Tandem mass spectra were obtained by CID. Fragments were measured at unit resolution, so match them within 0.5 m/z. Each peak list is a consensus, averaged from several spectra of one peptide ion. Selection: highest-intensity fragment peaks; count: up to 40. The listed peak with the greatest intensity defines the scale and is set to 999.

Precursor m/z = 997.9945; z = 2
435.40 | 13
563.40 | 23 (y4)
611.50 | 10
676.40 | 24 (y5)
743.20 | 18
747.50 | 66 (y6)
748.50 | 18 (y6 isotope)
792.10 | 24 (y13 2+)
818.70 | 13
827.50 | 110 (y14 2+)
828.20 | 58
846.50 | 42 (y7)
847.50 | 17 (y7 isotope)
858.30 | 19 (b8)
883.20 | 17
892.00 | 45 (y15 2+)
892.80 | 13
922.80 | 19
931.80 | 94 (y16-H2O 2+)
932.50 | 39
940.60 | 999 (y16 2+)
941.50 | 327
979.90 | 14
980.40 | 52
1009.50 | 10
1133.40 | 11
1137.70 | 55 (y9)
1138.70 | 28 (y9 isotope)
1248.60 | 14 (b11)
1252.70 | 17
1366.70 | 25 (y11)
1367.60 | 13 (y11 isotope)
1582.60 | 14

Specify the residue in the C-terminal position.
Arginine (R).

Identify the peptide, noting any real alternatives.
DPEASENDKYVALQFLR - secure, 99%

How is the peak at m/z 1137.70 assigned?
m/z 1137.70 is assigned as y9, that is, the last 9 residues (KYVALQFLR), charge 1+.

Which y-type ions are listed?
y4, y5, y6, y7, y9, y11, y13, y14, y15 and y16.